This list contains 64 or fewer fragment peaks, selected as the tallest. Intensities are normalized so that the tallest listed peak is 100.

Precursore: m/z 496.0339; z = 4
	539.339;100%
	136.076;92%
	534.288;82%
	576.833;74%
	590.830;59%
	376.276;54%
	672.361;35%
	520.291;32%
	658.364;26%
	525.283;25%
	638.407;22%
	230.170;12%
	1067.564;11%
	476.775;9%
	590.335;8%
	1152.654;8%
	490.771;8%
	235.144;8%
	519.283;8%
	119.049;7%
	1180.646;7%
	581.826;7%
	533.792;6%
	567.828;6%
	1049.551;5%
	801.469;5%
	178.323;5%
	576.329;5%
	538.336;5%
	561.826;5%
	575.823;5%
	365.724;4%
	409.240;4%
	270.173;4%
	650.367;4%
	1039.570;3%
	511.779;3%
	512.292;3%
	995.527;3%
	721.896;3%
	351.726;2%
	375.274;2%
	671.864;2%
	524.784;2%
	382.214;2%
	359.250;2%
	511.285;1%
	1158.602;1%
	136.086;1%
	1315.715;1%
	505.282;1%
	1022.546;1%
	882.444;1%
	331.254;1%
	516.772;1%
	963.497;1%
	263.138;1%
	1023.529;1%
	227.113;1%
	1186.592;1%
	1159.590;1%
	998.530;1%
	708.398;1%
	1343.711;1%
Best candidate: SRK[TMT6plex]ESYSIYVYK[TMT6plex]
Probability: 0.99
Modifications: a TMT 6/10/11-plex tag on K3 and a TMT 6/10/11-plex tag on K12; Molecular formula: C86[13C]8H147N19[15N]2O25; Theoretical neutral mass: 1980.1086 Da; Error: -1.1 ppm; Explained intensity: 70%; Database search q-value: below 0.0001; Order not fixed by the main ion series: S1-E4
Explained peaks:
* 539.339 = y2
* 136.076 = Y immonium
* 534.288 = b7++
* 590.830 = b8++
* 376.276 = y1
* 672.361 = b9++
* 525.283 = b7-H2O++
* 638.407 = y3
* 230.170 = cleaved tag
* 1067.564 = b7
* 1152.654 = a8
* 490.771 = b6++
* 235.144 = int(YV-CO)
* 1180.646 = b8
* 581.826 = b8-H2O++
* 1049.551 = b7-H2O
* 801.469 = y4
* 365.724 = b4++
* 409.240 = b5++
* 270.173 = y2++
* 1039.570 = a7
* 721.896 = b10++
* 359.250 = y1-NH3
* 1315.715 = a9
* 263.138 = int(YV)
* 227.113 = b2-NH3
* 1343.711 = b9

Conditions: Derived from Homo sapiens. The sample: material: cultured cells. The sample was digested using trypsin. For these measurements the instrument was Orbitrap Fusion Lumos and fragmentation was done by HCD.